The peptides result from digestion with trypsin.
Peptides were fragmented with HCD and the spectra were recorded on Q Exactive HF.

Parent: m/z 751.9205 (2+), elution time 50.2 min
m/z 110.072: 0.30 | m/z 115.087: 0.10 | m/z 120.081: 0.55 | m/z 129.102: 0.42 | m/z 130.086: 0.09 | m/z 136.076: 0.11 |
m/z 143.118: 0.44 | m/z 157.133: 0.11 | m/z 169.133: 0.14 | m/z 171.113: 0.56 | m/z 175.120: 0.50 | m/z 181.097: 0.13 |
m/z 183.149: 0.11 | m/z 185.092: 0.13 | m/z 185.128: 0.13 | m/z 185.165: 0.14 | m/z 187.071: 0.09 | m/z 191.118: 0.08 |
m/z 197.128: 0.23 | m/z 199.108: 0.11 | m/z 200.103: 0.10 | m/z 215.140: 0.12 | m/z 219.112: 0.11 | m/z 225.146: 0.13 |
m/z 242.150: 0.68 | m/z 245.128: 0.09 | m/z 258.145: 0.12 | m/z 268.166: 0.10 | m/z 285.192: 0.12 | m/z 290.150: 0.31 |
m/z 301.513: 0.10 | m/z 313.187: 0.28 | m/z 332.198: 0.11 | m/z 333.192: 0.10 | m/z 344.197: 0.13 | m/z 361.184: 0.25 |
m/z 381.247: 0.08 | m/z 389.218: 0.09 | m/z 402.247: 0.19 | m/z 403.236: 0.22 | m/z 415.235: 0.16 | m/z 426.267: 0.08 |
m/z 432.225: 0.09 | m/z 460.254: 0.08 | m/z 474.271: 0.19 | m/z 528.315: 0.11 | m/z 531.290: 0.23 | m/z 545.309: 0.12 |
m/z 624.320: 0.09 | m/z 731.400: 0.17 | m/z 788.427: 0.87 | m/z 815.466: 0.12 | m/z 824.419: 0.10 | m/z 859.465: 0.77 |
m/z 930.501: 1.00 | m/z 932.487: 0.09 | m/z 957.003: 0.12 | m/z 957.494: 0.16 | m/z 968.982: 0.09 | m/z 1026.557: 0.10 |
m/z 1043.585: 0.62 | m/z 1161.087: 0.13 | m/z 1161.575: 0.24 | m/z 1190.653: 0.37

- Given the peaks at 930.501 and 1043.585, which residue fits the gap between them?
  Gap 113.084: leucine or isoleucine (L/I), residue mass 113.084.

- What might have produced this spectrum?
  AVAAFLAAGTVEVQR
P(correct): 99%
Not ruled out: n/a

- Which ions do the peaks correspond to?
  120.081 is imm(F); 143.118 is a2; 157.133 is int(LA-CO); 171.113 is b2; 175.120 is y1; 185.128 is int(LA); 191.118 is int(AF-CO); 200.103 is int(AAG); 219.112 is int(AF); 242.150 is b3; 258.145 is int(GTV); 285.192 is a4; 290.150 is int(AAF); 313.187 is b4; 332.198 is int(AFL); 389.218 is int(VAAF); 402.247 is y3; 403.236 is int(AAFL); 460.254 is b5; 531.290 is y4; 731.400 is y6; 788.427 is y7; 859.465 is y8; 930.501 is y9; 1026.557 is y10-NH3; 1043.585 is y10; 1190.653 is y11

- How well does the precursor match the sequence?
  That is an error of +0.8 ppm, since the calculated m/z is 751.9199.

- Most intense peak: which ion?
  It is y9 at m/z 930.501: the last 9 residues (AAGTVEVQR), charge 1+.